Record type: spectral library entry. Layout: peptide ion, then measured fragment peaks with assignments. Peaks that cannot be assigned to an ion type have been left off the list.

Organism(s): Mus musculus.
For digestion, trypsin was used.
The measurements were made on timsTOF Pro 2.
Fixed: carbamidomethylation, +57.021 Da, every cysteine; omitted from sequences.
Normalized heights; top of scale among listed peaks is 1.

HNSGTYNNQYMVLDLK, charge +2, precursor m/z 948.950
252.107  0.481 <b2>
260.193  0.314 <y2>
339.139  0.145 <b3>
357.148  0.086 <NNQ internal>
357.212  0.145 <y3-H2O>
375.220  0.278 <y3>
470.293  0.090 <y4-H2O>
479.195  0.101 <b5-H2O>
488.304  0.482 <y4>
587.375  0.258 <y5>
590.239  0.274 <b10^2>
655.764  0.094 <b11^2>
718.412  0.410 <y6>
774.327  0.075 <b7>
871.909  0.084 <y15-NH3^2>
880.416  0.103 <y15^2>
940.440  1.000 <p-NH3^2>
1016.422  0.191 <b9>
1179.484  0.097 <b10>
1237.618  0.105 <y10>
1310.533  0.138 <b11>
1409.600  0.074 <b12>
1637.701  0.234 <b14>
Est. probability: 99%

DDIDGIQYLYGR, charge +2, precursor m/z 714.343
232.139  0.077 <y2>
344.142  0.061 <b3>
395.199  0.248 <y3>
401.162  0.065 <DIDG internal>
488.195  0.074 <a5>
508.285  0.323 <y4>
516.190  0.295 <b5>
611.267  0.063 <b6-H2O>
671.350  0.468 <y5>
705.833  0.108 <p-NH3^2>
782.378  0.119 <y6-NH3>
799.408  1.000 <y6>
912.492  0.254 <y7>
969.518  0.523 <y8>
1084.540  0.462 <y9>
1085.548  0.546 <y9 M+1>
Est. probability: 99%

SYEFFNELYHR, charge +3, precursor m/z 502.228
223.109  0.909 <a2>
251.100  0.133 <b2>
301.127  0.244 <YH internal>
312.170  0.130 <y2>
359.185  0.129 <y5^2>
458.213  0.147 <y3-NH3>
475.238  1.000 <y3>
554.766  0.161 <y8-NH3^2>
563.279  0.234 <y8^2>
588.325  0.767 <y4>
717.361  0.581 <y5>
831.405  0.757 <y6>
978.477  0.536 <y7>
Est. probability: 99%